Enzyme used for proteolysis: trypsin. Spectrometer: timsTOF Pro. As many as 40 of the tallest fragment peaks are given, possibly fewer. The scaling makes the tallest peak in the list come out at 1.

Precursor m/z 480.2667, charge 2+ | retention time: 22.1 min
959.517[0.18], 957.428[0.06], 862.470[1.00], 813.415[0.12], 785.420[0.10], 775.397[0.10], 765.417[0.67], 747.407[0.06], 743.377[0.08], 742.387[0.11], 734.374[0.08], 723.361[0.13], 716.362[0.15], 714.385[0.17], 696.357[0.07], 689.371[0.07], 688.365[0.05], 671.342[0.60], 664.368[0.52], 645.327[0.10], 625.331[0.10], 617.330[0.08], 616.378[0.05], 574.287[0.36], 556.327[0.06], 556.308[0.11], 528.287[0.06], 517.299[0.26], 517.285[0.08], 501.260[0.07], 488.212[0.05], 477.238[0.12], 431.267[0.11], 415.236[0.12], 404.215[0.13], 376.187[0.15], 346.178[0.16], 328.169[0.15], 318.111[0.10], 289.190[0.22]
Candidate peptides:
  PPTFLDAAK (confident)
Modifications: none; Elemental formula: C45H70N10O13; Monoisotopic mass: 958.5124 Da; Precursor mass error: +6.7 ppm; Bond coverage: 7 of 8; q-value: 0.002; Measured neutral mass: 958.519 Da; Peptide ends: one end was not made by the enzyme; Residues the ladder does not order: none
Interpreted peaks: y3 = 289.190, y4 = 404.215, y5 = 517.299, y6 = 664.368, y7 = 765.417, y8 = 862.470, b6 = 671.342, b8 = 813.415, y7-H2O = 747.407, a8 = 785.420, precursor = 959.517, internal PTF-H2O = 328.169, internal PTF = 346.178, internal FLD = 376.187, internal TFLD = 477.238, internal PTFLD = 574.287, internal PTFLDA = 645.327